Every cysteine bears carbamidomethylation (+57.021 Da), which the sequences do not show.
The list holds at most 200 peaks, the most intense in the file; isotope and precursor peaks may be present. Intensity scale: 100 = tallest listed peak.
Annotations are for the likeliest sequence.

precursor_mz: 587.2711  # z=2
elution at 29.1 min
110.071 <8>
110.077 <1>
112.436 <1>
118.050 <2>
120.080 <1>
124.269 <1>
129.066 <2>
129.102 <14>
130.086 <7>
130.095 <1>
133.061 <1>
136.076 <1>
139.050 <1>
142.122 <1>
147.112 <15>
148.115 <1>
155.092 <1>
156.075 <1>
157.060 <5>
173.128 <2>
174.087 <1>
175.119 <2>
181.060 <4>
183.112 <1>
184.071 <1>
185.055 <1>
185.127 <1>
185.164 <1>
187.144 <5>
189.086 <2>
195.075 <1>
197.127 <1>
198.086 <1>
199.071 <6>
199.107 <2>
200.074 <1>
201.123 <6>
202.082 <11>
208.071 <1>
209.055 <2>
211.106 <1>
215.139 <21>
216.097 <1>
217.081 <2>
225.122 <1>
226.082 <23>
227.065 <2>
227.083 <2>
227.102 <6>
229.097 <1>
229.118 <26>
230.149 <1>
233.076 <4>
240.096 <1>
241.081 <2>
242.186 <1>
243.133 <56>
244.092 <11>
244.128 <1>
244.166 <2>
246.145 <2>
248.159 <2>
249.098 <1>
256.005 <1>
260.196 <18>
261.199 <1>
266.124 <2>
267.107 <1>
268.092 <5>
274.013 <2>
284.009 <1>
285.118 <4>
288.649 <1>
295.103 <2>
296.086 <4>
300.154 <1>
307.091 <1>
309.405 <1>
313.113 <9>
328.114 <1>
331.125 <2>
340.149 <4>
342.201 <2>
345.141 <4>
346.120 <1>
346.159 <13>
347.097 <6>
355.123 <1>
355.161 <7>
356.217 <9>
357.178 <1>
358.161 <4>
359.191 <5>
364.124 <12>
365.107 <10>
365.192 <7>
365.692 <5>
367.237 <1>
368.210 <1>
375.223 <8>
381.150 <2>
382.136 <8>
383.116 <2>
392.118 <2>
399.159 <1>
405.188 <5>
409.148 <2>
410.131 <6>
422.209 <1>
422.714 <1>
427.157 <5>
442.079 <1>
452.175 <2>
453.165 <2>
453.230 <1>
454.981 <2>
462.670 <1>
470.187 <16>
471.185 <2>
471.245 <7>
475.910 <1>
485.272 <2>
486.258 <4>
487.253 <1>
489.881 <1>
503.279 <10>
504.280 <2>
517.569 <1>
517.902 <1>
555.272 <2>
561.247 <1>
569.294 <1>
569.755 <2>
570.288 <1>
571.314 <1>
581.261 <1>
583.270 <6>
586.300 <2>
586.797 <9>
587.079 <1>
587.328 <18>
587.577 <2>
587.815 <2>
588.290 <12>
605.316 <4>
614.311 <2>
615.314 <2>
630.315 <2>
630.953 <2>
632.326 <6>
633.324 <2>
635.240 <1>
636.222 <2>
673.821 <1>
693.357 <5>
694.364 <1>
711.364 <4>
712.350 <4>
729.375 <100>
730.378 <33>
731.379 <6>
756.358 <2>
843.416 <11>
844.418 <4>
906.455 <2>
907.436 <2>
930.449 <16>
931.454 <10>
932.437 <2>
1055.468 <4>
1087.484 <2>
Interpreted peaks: 147.112 y1, 260.196 y2, 375.223 y3, 503.279 y4, 632.326 y5, 729.375 y6, 365.192 y6++, 843.416 y7, 422.209 y7++, 930.449 y8, 244.092 b2, 331.125 b3, 129.102 y1-H2O, 130.086 y1-NH3, 242.186 y2-H2O, 485.272 y4-H2O, 486.258 y4-NH3, 614.311 y5-H2O, 711.364 y6-H2O, 712.350 y6-NH3, 226.082 b2-H2O, 227.065 b2-NH3, 313.113 b3-H2O, 427.157 b4-H2O, 216.097 a2, 174.087 NS-CO internal, 184.071 NS-H2O internal, 199.107 PE-CO internal, 201.123 DL-CO internal, 202.082 NS internal, 227.102 PE internal, 229.118 DL internal, 355.161 PEQ internal, 357.178 QDL internal, 470.187 PEQD internal, 583.270 PEQDL internal, 148.115 y1 iso1, 227.083 b2-H2O iso1, 261.199 y2 iso1, 365.692 y6++ iso1, 422.714 y7++ iso1, 504.280 y4 iso1, 633.324 y5 iso1, 730.378 y6 iso1, 731.379 y6 iso2, 844.418 y7 iso1, 931.454 y8 iso1
Interpretation: ENSNPEQDLK
Certainty: 0.99
Mods: none

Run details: Organism(s): Homo sapiens. Fragmentation: HCD.